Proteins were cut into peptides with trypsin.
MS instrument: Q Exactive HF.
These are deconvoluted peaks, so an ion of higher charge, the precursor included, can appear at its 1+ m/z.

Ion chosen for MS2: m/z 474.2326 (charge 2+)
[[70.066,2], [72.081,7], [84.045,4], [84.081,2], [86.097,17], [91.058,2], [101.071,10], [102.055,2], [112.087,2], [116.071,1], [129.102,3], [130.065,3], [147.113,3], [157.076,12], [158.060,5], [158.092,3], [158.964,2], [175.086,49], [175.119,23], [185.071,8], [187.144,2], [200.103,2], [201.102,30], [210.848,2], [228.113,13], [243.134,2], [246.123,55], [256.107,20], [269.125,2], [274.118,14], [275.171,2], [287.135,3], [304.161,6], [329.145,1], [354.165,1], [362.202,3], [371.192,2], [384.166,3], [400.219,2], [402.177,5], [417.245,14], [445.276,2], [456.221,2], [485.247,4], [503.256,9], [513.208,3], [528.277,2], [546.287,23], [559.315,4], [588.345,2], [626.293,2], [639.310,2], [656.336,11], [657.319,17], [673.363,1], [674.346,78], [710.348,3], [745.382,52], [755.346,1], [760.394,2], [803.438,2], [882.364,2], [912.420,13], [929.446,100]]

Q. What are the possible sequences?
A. W[Oxidation]AQELER (prob. 90%)

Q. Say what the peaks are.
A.
* 674.346 = y5
* 246.123 = a2
* 745.382 = y6
* 175.086 = a1
* 546.287 = y4
* 175.119 = y1
* 256.107 = b2-H2O
* 86.097 = imm. L/I
* 657.319 = y5-NH3
* 417.245 = y3
* 274.118 = b2
* 656.336 = y5-H2O
* 101.071 = imm. Q
* 304.161 = y2
* 402.177 = b3
* 84.045 = imm. E-H2O
* 384.166 = b3-H2O
* 513.208 = b4-H2O
* 158.092 = y1-NH3
* 287.135 = y2-NH3
* 626.293 = b5-H2O
* 528.277 = y4-H2O
* 400.219 = y3-NH3
* 112.087 = imm. R-NH3
* 200.103 = internal AQ
* 371.192 = internal QEL
* 243.134 = internal EL
* 102.055 = imm. E
* 329.145 = internal AQE